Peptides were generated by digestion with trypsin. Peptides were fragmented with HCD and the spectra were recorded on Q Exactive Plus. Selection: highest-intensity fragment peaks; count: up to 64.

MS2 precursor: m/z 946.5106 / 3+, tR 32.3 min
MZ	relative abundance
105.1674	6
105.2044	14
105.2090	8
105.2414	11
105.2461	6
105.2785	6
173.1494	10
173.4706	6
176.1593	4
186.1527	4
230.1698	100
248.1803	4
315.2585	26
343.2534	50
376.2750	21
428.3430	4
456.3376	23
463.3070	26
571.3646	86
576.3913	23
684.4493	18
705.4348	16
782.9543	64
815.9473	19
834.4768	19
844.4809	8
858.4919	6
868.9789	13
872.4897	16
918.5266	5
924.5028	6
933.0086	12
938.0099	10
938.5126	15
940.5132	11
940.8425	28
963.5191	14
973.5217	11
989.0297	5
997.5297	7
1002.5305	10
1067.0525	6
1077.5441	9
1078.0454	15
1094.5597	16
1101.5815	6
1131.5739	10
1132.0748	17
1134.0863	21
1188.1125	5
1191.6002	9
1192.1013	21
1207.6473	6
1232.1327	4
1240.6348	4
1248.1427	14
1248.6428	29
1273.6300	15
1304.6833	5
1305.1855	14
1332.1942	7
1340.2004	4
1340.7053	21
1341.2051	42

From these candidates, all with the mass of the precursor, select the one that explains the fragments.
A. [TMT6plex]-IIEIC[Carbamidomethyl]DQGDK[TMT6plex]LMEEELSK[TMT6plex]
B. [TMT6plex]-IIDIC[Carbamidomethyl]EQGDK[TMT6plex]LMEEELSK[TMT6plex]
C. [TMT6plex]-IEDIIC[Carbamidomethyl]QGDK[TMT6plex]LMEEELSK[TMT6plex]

It's B: [TMT6plex]-IIDIC[Carbamidomethyl]EQGDK[TMT6plex]LMEEELSK[TMT6plex]. Matching b and y ions: 26 for A, 31 for B and 23 for C.

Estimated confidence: secure, 99%
Explained peaks:
whole tag: 230.1698
a1: 315.2585
b1: 343.2534
y1: 376.2750
a2: 428.3430
b2: 456.3376
y2: 463.3070
b3: 571.3646
y3: 576.3913
b4: 684.4493
y4: 705.4348
y9(2+): 782.9543
b10(2+): 815.9473
y5: 834.4768
b5: 844.4809
y11(2+): 868.9789
b11(2+): 872.4897
y12-17(2+): 924.5028
y12(2+): 933.0086
b12(2+): 938.0099
b12(2+) isotope: 938.5126
precursor-18(3+): 940.5132
precursor-17(3+): 940.8425
y6: 963.5191
b6: 973.5217
y13(2+): 997.5297
b13(2+): 1002.5305
b14(2+): 1067.0525
y14(2+): 1077.5441
y14(2+) isotope: 1078.0454
y7: 1094.5597
b7: 1101.5815
b15(2+): 1131.5739
b15(2+) isotope: 1132.0748
y15(2+): 1134.0863
b16(2+): 1188.1125
y16(2+): 1191.6002
y16(2+) isotope: 1192.1013
y8: 1207.6473
y17(2+): 1248.1427
y17(2+) isotope: 1248.6428
b9: 1273.6300